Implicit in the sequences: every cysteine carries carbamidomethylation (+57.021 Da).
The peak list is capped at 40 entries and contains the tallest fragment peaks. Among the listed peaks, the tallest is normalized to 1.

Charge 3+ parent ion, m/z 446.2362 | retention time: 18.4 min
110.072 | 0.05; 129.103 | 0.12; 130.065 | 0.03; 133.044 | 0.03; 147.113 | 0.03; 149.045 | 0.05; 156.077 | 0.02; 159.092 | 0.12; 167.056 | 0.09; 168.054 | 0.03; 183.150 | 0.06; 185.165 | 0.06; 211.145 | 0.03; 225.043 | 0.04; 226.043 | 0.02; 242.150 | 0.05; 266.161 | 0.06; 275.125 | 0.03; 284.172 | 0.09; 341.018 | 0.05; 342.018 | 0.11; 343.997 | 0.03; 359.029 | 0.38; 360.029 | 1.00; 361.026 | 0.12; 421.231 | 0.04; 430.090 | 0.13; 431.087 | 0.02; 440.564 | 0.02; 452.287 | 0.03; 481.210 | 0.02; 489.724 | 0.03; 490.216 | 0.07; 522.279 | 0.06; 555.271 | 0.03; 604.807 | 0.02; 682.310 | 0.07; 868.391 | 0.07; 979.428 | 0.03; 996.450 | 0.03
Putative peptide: KVIQWCTHHK
ID confidence: 99%
Competing matches: nothing close
Monoisotopic mass: 1335.6870 Da
Mass error: -0.2 ppm
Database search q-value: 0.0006
Stretches of unproven order: none
Peak annotations:
110.072 | 0.05 [imm(H)]; 129.103 | 0.12 [y1-H2O]; 130.065 | 0.03 [unassigned]; 133.044 | 0.03 [imm(C(cam))]; 147.113 | 0.03 [y1]; 149.045 | 0.05 [unassigned]; 156.077 | 0.02 [unassigned]; 159.092 | 0.12 [imm(W)]; 167.056 | 0.09 [unassigned]; 168.054 | 0.03 [unassigned]; 183.150 | 0.06 [unassigned]; 185.165 | 0.06 [unassigned]; 211.145 | 0.03 [b2-NH3]; 225.043 | 0.04 [unassigned]; 226.043 | 0.02 [unassigned]; 242.150 | 0.05 [unassigned]; 266.161 | 0.06 [y2-H2O]; 275.125 | 0.03 [unassigned]; 284.172 | 0.09 [y2]; 341.018 | 0.05 [unassigned]; 342.018 | 0.11 [unassigned]; 343.997 | 0.03 [unassigned]; 359.029 | 0.38 [unassigned]; 360.029 | 1.00 [unassigned]; 361.026 | 0.12 [unassigned]; 421.231 | 0.04 [y3]; 430.090 | 0.13 [unassigned]; 431.087 | 0.02 [unassigned]; 440.564 | 0.02 [precursor-NH3^3+]; 452.287 | 0.03 [b4-NH3]; 481.210 | 0.02 [unassigned]; 489.724 | 0.03 [y7-H2O^2+]; 490.216 | 0.07 [y7-NH3^2+]; 522.279 | 0.06 [y4]; 555.271 | 0.03 [y8^2+]; 604.807 | 0.02 [y9^2+]; 682.310 | 0.07 [y5]; 868.391 | 0.07 [y6]; 979.428 | 0.03 [y7-NH3]; 996.450 | 0.03 [y7]

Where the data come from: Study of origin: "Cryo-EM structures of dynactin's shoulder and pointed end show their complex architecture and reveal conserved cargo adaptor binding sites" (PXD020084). The sample material stems from Homo sapiens. Digestion protease: trypsin. Measurements were performed with Orbitrap Fusion Lumos as the instrument.